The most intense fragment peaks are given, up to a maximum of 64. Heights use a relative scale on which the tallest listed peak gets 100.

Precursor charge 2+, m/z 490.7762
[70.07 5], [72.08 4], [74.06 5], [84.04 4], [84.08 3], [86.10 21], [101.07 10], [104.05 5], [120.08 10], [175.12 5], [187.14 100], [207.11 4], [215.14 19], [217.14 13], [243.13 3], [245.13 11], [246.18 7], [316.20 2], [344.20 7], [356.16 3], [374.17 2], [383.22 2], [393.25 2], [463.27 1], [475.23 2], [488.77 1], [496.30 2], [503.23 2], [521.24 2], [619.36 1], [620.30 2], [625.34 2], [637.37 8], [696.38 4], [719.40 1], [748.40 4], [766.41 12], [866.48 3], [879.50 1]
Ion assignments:
- 246.18: y2+
- 393.25: y3+
- 637.37: y5+
- 766.41: y6+
- 879.50: y7+
- 215.14: b2+
- 748.40: y6-H2O+
- 74.06: a1+
- 187.14: a2+
- 243.13: int(LE)
- 245.13: int(FP)
- 344.20: int(PFV)
- 356.16: int(EFP-H2O)
- 374.17: int(EFP)
- 521.24: int(EFPF)
- 70.07: P immonium
- 72.08: V immonium
- 84.04: E-H2O immonium
- 84.08: K-NH3 immonium
- 86.10: L/I immonium
- 120.08: F immonium
Best candidate: TLEFPFVK (confidence 99%)
Elemental formula: C49H73N9O12 | Precursor error: -0.0 ppm | Explained intensity: 79% | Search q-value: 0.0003 | Protein: Structural maintenance of chromosomes flexible hinge domain-containing protein 1 (Smchd1, Q6P5D8) | Position in protein: 1561-1568 | Species: Mus musculus | Neutral mass: 979.538 Da

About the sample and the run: This sample is of Mus musculus origin. Conditions of this sample: material: nuclear extract; extract: GFP-trap immunoprecipitate. Proteins were subjected to digestion with trypsin. Mass spectrometer Q Exactive HF-X, fragmentation HCD.